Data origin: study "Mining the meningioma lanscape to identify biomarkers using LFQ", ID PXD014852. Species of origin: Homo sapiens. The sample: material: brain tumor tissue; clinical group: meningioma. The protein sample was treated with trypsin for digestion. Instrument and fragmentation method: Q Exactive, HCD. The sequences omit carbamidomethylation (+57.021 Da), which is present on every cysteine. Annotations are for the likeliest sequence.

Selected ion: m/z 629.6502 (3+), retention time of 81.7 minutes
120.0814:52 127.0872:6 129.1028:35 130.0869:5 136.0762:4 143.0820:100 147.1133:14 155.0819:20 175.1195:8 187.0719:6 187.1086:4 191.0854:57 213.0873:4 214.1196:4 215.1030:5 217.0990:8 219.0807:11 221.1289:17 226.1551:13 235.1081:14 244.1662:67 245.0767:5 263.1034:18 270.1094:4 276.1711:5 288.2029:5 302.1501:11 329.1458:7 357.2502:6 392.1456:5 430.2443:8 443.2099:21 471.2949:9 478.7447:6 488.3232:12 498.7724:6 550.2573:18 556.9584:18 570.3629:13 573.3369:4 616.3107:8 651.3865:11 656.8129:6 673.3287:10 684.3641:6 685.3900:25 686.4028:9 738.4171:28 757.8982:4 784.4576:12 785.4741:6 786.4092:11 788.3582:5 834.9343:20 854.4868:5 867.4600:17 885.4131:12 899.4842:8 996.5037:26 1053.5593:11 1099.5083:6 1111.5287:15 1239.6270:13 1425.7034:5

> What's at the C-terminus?
K (lysine).

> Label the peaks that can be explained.
y1 147.11, y2 244.17, y3 357.25, y4 471.29, y5 570.36, y6 685.39, y7 784.46, y8 899.48, y9(2+) 498.77, y10 1053.56, y12 1239.63, y13(2+) 684.36, y14(2+) 757.90, y15(2+) 786.41, y16(2+) 834.93, y16(3+) 556.96, b2 219.08, y1-H2O 129.10, y1-NH3 130.09, y2-H2O 226.16, a2 191.09, internal-GPD 270.11, internal-PGF 302.15, internal-DVN 329.15, internal-PGFK 430.24, internal-PGFKGE 616.31, immonium F 120.08

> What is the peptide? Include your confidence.
- SMPGFKGEGPDVDVNLPK	0.99